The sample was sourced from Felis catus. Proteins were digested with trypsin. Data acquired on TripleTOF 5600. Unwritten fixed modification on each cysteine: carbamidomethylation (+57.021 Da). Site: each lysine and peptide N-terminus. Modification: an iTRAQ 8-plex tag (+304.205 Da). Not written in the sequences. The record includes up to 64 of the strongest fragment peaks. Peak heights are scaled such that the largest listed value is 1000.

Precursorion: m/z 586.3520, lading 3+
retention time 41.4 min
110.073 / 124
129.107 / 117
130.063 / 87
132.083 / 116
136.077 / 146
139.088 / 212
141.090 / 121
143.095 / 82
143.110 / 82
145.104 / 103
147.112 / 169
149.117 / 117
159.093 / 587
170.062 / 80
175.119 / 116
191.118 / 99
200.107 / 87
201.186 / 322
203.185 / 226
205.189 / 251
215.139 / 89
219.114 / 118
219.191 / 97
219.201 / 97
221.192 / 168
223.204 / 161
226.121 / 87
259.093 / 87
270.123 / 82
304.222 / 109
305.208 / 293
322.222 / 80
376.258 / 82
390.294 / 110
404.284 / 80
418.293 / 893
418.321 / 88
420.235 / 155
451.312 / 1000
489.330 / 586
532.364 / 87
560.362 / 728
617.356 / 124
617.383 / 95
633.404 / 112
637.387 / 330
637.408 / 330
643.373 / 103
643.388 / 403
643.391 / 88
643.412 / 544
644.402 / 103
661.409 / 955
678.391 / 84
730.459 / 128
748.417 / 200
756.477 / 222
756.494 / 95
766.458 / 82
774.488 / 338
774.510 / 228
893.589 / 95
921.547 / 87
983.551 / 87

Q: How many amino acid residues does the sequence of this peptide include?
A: A total of 10 residues.

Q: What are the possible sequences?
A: LAATLFAQWK
Confidence: very strong
Runners-up: none in contention

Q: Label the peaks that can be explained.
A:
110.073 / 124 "?"
129.107 / 117 "?"
130.063 / 87 "?"
132.083 / 116 "?"
136.077 / 146 "?"
139.088 / 212 "?"
141.090 / 121 "?"
143.095 / 82 "?"
143.110 / 82 "?"
145.104 / 103 "?"
147.112 / 169 "?"
149.117 / 117 "?"
159.093 / 587 "Imm-W"
170.062 / 80 "?"
175.119 / 116 "?"
191.118 / 99 "?"
200.107 / 87 "?"
201.186 / 322 "?"
203.185 / 226 "?"
205.189 / 251 "?"
215.139 / 89 "?"
219.114 / 118 "?"
219.191 / 97 "?"
219.201 / 97 "?"
221.192 / 168 "?"
223.204 / 161 "?"
226.121 / 87 "?"
259.093 / 87 "?"
270.123 / 82 "?"
304.222 / 109 "?"
305.208 / 293 "intact tag"
322.222 / 80 "?"
376.258 / 82 "?"
390.294 / 110 "a1"
404.284 / 80 "?"
418.293 / 893 "b1"
418.321 / 88 "?"
420.235 / 155 "?"
451.312 / 1000 "y1"
489.330 / 586 "b2"
532.364 / 87 "a3"
560.362 / 728 "b3"
617.356 / 124 "?"
617.383 / 95 "?"
633.404 / 112 "?"
637.387 / 330 "?"
637.408 / 330 "y2"
643.373 / 103 "?"
643.388 / 403 "?"
643.391 / 88 "?"
643.412 / 544 "b4-H2O"
644.402 / 103 "?"
661.409 / 955 "b4"
678.391 / 84 "?"
730.459 / 128 "?"
748.417 / 200 "y3-NH3"
756.477 / 222 "?"
756.494 / 95 "b5-H2O"
766.458 / 82 "?"
774.488 / 338 "?"
774.510 / 228 "b5"
893.589 / 95 "?"
921.547 / 87 "b6"
983.551 / 87 "y5"

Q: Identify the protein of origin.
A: Aminopeptidase N (ANPEP, P79171), residues 772 to 781.